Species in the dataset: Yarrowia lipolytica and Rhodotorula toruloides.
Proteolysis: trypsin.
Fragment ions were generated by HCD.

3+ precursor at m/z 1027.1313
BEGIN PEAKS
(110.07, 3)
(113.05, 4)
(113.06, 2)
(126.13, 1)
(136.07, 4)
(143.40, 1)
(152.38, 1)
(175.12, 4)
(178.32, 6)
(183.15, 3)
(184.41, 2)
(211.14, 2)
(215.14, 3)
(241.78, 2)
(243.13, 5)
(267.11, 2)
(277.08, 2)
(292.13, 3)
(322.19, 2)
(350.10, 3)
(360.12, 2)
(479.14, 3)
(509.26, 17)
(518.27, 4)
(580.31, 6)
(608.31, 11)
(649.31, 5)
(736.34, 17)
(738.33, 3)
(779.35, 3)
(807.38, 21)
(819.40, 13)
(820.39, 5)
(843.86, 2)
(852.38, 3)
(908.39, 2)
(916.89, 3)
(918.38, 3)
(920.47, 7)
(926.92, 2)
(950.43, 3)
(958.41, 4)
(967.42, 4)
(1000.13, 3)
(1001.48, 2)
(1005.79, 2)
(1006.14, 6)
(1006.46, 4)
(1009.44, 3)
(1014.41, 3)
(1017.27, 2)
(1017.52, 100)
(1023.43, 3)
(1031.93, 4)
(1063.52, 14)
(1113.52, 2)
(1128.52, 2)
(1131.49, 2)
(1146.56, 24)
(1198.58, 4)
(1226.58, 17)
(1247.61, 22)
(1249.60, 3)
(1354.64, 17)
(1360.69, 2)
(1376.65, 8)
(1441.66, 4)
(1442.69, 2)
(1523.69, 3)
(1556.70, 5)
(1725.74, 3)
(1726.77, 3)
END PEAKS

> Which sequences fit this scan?
LEVEHPNPFYQSDM[+15.9949]ETEPLASC[+125.0477]VFR (prob. 99%)

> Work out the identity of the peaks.
- 110.07: imm H
- 136.07: imm Y
- 175.12: y1
- 183.15: internal PL-CO
- 211.14: internal PL
- 215.14: a2
- 243.13: b2
- 267.11: internal EH
- 277.08: internal M[+15.9949]E
- 292.13: internal YQ
- 322.19: y2
- 350.10: internal SDM[+15.9949]
- 479.14: internal SDM[+15.9949]E
- 509.26: y8^2
- 580.31: a5
- 608.31: b5
- 649.31: y4
- 736.34: y5
- 807.38: y6
- 819.40: b7
- 843.86: b14-NH3^2
- 852.38: b14^2
- 908.39: b15-NH3^2
- 916.89: b15^2
- 920.47: y7
- 958.41: b16-H2O^2
- 967.42: b16^2
- 1017.52: y8
- 1023.43: b17-NH3^2
- 1031.93: b17^2
- 1063.52: b9
- 1146.56: y9
- 1198.58: a10
- 1226.58: b10
- 1247.61: y10
- 1354.64: b11
- 1376.65: y11
- 1441.66: b12
- 1523.69: y12
- 1556.70: b13
- 1725.74: y14

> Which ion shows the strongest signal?
The ion y8 accounts for m/z 1017.52: the last 8 residues (PLASCVFR), charge 1+.

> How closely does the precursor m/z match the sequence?
That is an error of -0.6 ppm, since the calculated m/z is 1027.1319.

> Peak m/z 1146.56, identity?
m/z 1146.56, ion y9, the last 9 residues (EPLASCVFR), charge 1+.

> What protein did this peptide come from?
Eukaryotic translation initiation factor 3 subunit D (FGENESH: predicted gene_5.16, A0A0K3CDI2, Rhodotorula toruloides), residues 382 to 406.